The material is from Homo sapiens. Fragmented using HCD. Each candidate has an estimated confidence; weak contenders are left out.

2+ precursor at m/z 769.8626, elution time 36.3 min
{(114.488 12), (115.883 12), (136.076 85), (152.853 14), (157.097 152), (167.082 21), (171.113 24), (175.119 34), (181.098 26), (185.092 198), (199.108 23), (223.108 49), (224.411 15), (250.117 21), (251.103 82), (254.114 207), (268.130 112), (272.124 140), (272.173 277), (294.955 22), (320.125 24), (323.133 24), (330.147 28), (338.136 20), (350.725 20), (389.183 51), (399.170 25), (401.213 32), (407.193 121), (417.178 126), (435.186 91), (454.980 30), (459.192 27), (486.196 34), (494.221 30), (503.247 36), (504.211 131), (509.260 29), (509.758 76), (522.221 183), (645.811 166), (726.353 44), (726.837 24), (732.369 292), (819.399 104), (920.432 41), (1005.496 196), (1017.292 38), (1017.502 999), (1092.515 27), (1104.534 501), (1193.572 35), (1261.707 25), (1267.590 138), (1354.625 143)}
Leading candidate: SPSYSPTSPAYEPR
Assignment confidence: 99%
Chemical formula: C68H99N17O24 | Source protein: DNA-directed RNA polymerase II subunit RPB1 (POLR2A, P24928) | Organism: Homo sapiens
Assignments: 1017.502 = y9 | 1104.534 = y10 | 732.369 = y6 | 272.173 = y2 | 254.114 = b3-H2O | 185.092 = b2 | 522.221 = b5 | 157.097 = a2 | 1354.625 = y12 | 272.124 = b3 | 1267.590 = y11 | 504.211 = b5-H2O | 417.178 = b4-H2O | 407.193 = a4 | 819.399 = y7 | 435.186 = b4 | 136.076 = Y immonium | 251.103 = internal SY | 223.108 = internal SY-CO | 726.353 = y13++ | 175.119 = y1 | 401.213 = y3 | 494.221 = a5 | 509.260 = y9++ | 181.098 = internal PT-H2O | 320.125 = internal SYS-H2O | 171.113 = internal PT-CO | 199.108 = internal PT | 167.082 = b2-H2O | 338.136 = internal SYS